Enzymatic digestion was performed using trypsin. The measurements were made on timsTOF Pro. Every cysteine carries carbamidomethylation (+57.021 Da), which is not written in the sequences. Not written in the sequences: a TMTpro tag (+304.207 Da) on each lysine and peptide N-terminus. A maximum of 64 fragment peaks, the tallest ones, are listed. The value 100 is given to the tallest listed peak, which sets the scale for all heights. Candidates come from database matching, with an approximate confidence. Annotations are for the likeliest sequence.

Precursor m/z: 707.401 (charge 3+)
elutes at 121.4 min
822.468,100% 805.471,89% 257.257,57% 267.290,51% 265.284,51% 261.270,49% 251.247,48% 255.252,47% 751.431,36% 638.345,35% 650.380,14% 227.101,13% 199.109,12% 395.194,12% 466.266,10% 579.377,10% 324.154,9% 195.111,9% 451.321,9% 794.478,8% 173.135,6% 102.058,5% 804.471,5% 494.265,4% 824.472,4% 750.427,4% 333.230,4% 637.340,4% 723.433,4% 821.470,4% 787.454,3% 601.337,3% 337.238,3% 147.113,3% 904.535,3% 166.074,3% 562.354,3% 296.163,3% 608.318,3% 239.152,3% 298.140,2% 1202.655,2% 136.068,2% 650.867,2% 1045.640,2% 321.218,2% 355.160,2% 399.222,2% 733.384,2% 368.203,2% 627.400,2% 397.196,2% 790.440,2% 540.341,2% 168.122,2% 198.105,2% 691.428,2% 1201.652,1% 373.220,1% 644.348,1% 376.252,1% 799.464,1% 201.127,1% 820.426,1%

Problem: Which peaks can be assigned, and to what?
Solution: 451.321 = y1 +K, 579.377 = y2 +Q, 805.471 = y4 +PE, 904.535 = y5 +V, 1201.652 = y8 +PEA, 601.337 = y8++, 376.252 = b1 +A, 638.345 = b3 +FD, 751.431 = b4 +L, 822.468 = b5 +A, 562.354 = y2-NH3, 787.454 = y4-H2O, 790.440 = y12-H2O++, 804.471 = b5-H2O, 723.433 = a4, 298.140 = int(PEA), 324.154 = int(PPE), 355.160 = int(PEQ), 395.194 = int(APPE)

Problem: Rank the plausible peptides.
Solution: AFDLAPPEAVPEQK
Confidence: 0.99

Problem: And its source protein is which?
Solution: Phosphoglucomutase-2 (Pgm2, G3IFE7), residues 277 to 290.

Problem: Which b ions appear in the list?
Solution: b1, b3, b4 and b5.

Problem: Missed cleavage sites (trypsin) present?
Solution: No missed sites.

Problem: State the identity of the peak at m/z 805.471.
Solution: The ion y4 accounts for m/z 805.471: the last 4 residues (PEQK), charge 1+.